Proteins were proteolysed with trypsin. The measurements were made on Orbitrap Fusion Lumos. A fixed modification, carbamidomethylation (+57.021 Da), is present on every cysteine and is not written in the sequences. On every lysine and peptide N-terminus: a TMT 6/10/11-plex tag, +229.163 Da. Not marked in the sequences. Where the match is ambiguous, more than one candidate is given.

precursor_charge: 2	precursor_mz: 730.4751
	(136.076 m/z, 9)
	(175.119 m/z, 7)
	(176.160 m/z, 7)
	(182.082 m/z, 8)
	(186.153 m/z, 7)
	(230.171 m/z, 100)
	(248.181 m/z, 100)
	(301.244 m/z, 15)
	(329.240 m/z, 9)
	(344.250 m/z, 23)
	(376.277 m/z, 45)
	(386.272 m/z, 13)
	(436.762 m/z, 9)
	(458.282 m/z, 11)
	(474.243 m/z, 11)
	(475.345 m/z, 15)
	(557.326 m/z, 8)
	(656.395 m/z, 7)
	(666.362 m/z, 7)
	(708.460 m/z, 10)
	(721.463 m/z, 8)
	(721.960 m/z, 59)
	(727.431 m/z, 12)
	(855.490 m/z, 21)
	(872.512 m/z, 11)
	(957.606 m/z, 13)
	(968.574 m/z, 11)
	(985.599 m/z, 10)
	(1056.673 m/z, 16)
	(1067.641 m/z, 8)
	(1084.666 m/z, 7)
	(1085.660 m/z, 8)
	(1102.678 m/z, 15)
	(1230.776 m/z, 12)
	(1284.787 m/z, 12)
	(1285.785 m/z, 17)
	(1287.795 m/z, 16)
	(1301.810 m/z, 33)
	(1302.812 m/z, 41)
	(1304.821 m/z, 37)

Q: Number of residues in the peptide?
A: 9 amino acid residues.

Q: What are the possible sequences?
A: RSTVAQLVK
Estimated confidence: very strong

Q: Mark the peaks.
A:
whole tag: 230.171
y1: 376.277
b1: 386.272
b6^2: 436.762
y2: 475.345
b3-17: 557.326
b4-17: 656.395
precursor-18^2: 721.463
precursor-17^2: 721.960
b5-17: 727.431
b6-17: 855.490
b6: 872.512
a7: 957.606
b7-17: 968.574
b7: 985.599
y8-18: 1056.673
b8-17: 1067.641
b8: 1084.666

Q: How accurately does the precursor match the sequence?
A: Calculated m/z: 730.4717; error: +4.7 ppm.